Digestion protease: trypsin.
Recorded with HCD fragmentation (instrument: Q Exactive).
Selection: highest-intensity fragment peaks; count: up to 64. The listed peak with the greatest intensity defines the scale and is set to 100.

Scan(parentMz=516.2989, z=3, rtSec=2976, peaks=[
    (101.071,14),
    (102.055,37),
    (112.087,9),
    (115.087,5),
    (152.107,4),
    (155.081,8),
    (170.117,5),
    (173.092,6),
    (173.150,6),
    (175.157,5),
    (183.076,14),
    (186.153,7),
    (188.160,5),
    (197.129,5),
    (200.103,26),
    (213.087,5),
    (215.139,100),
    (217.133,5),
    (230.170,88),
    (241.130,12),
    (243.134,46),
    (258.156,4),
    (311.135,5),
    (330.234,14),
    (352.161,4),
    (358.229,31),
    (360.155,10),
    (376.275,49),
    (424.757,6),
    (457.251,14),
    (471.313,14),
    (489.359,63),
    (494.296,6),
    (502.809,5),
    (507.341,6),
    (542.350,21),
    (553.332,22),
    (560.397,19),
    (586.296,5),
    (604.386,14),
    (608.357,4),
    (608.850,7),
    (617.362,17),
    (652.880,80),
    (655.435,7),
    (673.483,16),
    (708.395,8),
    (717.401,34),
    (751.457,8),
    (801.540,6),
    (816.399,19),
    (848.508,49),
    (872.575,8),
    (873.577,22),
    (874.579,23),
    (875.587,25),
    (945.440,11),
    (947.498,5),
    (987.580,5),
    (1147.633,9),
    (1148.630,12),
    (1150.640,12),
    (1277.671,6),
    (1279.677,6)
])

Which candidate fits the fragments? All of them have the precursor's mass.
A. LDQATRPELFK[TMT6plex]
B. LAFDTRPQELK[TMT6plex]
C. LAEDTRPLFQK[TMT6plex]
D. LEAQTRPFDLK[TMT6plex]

LEAQTRPFDLK[TMT6plex] (D). Totals of matched b and y ions: 2 for A, 4 for B, 3 for C and 12 for D.

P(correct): 99%
Fragment matches:
y(1)	376.275
y(2)	489.359
y(3)	604.386
y(4)	751.457
y(5)	848.508
y(5)++	424.757
y(6)++	502.809
y(7)++	553.332
y(8)++	617.362
y(9)++	652.880
y(10)++	717.401
b(2)	243.134
y(6)-NH3	987.580
y(6)-NH3++	494.296
y(8)-H2O++	608.357
y(8)-NH3++	608.850
y(10)-H2O++	708.395
a(2)	215.139
internal AQ	200.103
internal TR	258.156
internal PFD	360.155
internal AQTR	457.251
imm Q	101.071
imm E	102.055
imm R-NH3	112.087
cleaved tag	230.170